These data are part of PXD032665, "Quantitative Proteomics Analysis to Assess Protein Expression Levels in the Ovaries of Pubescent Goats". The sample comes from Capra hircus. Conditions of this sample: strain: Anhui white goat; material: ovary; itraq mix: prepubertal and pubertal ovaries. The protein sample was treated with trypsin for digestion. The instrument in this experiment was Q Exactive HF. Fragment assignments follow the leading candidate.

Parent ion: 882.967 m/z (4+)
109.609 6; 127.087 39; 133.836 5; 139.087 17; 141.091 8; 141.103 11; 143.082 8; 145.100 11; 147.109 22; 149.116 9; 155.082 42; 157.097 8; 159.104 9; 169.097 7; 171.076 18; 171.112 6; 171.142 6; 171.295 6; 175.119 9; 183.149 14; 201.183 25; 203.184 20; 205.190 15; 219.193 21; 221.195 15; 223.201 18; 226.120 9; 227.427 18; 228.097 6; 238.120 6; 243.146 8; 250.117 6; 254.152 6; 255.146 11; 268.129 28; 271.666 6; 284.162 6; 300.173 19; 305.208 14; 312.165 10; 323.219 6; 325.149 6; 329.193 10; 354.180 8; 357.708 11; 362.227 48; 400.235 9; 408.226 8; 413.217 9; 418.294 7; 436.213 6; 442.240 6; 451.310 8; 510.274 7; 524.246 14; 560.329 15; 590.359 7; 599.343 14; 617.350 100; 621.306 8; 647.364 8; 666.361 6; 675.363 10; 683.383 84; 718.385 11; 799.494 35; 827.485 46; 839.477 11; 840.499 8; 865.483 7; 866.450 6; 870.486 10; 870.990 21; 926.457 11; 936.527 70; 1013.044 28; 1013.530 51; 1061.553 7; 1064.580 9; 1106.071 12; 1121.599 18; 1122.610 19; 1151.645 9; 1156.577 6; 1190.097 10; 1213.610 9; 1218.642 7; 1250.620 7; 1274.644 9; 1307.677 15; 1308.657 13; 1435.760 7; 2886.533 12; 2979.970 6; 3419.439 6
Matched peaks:
mz,ion
175.119,y1+ +R
329.193,y3+ +GP
400.235,y4+ +A
683.383,y7+ +P[Oxidation]GI
839.477,y9+ +GV
936.527,y10+ +P
1064.580,y12+ +GA
1121.599,y13+ +G
1307.677,y15+ +GE
870.486,y16++ +K[iTRAQ8plex]
1013.044,y19++ +P[Oxidation]GD
718.385,y20+++ +Q
1274.644,y25++
362.227,b1+ +[iTRAQ8plex]-G
560.329,b3+ +PT
617.350,b4+ +G
827.485,b6+ +PI
1151.645,b10+
255.146,y2-NH3+
312.165,y3-NH3+
666.361,y7-NH3+
599.343,b4-H2O+
799.494,a6+
226.120,internal-GPA
268.129,internal-GPP[Oxidation]
284.162,internal-P[Oxidation]GI
325.149,internal-GPP[Oxidation]G
354.180,internal-PAGQ
524.246,internal-P[Oxidation]GPAGQ
1122.610,y13+ 13C
Assignment: [iTRAQ8plex]-GPTGPIGPP[Oxidation]GPAGQP[Oxidation]GDK[iTRAQ8plex]GEGGAPGVP[Oxidation]GIAGPR
Chance of being right: 65%
Measured neutral mass: 3527.839 Da